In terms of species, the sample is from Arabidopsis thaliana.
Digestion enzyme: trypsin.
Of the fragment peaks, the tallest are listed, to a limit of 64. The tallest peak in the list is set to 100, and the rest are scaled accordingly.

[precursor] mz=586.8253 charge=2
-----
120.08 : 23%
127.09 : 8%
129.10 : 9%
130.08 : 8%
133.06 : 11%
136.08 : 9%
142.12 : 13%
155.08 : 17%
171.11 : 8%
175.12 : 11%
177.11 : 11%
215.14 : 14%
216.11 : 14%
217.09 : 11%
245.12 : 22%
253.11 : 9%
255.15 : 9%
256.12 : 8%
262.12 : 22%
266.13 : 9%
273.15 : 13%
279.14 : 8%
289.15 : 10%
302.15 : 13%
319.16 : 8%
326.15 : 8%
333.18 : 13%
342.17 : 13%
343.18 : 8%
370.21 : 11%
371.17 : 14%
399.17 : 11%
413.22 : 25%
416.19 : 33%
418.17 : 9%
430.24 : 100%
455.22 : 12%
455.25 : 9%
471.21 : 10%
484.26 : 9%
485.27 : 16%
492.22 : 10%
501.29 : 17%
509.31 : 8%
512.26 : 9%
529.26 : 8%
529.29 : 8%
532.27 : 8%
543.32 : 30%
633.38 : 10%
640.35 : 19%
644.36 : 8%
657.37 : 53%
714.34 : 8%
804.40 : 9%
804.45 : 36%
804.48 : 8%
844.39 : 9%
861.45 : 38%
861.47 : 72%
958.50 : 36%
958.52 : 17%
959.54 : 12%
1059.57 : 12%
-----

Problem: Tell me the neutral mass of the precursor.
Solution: 1171.636 Da, calculated as (m/z − 1.00728) × 2.

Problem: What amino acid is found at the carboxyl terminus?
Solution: Arginine, symbol R.

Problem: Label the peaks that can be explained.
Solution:
175.12  y1
333.18  y3
430.24  y4
543.32  y5
657.37  y6
804.45  y7
861.45  y8
958.50  y9
1059.57  y10
215.14  b2
245.12  y2-NH3
413.22  y4-NH3
640.35  y6-NH3
262.12  int FN
302.15  int PGF
416.19  int PGFN
120.08  imm(F)

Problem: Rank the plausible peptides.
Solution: ITPGFNLPASR, secure

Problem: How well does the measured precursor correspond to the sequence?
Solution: The expected m/z is 586.8248, making the error +0.9 ppm.

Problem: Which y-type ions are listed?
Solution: y1, y3, y4, y5, y6, y7, y8, y9 and y10.

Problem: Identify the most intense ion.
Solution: m/z 430.24 is identified as y4, representing the last 4 residues (PASR), charge 1+.